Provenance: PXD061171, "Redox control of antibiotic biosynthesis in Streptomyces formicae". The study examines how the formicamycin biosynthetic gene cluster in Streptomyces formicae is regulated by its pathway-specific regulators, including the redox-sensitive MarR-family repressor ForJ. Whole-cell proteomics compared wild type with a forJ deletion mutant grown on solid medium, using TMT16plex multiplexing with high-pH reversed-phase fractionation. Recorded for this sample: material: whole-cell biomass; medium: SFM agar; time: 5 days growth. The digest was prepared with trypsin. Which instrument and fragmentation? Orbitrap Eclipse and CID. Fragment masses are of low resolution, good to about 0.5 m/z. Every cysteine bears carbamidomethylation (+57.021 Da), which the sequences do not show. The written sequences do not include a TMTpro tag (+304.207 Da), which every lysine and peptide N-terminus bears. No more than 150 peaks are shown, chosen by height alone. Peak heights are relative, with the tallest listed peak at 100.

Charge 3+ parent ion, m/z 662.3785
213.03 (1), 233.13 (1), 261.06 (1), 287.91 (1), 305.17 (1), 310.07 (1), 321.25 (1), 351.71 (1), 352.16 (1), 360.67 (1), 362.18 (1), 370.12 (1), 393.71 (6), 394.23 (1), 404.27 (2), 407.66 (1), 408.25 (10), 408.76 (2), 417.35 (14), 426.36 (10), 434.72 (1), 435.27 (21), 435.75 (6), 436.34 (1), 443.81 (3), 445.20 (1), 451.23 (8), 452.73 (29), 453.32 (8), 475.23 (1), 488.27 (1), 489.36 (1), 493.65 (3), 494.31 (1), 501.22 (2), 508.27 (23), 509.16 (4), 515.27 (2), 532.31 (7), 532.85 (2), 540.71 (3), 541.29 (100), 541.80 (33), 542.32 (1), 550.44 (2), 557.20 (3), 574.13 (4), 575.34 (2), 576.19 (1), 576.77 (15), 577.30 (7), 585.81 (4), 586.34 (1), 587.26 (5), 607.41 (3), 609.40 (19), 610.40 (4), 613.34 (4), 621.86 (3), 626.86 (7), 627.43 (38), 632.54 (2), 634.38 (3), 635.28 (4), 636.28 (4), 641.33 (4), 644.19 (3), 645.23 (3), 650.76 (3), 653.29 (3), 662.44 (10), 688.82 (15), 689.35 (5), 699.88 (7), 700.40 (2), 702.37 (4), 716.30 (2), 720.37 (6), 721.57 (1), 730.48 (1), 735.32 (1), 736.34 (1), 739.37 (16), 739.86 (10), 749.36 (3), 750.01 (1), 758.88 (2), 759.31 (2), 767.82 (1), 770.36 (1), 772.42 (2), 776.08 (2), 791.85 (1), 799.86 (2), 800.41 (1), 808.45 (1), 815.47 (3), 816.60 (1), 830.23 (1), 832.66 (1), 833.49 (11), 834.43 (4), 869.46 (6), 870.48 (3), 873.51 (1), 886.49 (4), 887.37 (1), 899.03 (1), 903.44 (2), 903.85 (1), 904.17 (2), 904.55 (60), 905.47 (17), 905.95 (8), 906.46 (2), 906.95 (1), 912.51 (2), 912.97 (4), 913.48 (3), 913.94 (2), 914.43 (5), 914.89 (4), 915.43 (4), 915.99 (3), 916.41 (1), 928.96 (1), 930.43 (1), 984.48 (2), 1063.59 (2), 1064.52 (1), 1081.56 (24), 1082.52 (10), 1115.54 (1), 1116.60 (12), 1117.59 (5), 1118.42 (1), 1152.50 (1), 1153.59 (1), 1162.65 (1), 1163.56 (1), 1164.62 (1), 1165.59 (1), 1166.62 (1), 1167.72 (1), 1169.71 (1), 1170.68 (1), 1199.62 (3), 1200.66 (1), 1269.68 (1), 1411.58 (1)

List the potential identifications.
VASGTLAPDPYTGK
Certainty: near certain

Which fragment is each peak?
451.23 (y1) | 508.27 (y2) | 609.40 (y3) | 869.46 (y5) | 435.27 (y5^2+) | 984.48 (y6) | 1081.56 (y7) | 541.29 (y7^2+) | 576.77 (y8^2+) | 720.37 (b5) | 833.49 (b6) | 417.35 (b6^2+) | 904.55 (b7) | 452.73 (b7^2+) | 1116.60 (b9) | 607.41 (b10^2+) | 688.82 (b11^2+) | 739.37 (b12^2+) | 702.37 (b5-H2O) | 815.47 (b6-H2O) | 886.49 (b7-H2O) | 509.16 (y2 13C) | 610.40 (y3 13C) | 721.57 (b5 13C) | 816.60 (b6-H2O 13C) | 834.43 (b6 13C) | 870.48 (y5 13C) | 887.37 (b7-H2O 13C) | 905.47 (b7 13C) | 1082.52 (y7 13C) | 1117.59 (b9 13C)

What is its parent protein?
GmrSD restriction endonucleases C-terminal domain-containing protein (KY5_3305c, A0A291QA12), residues 103 to 116.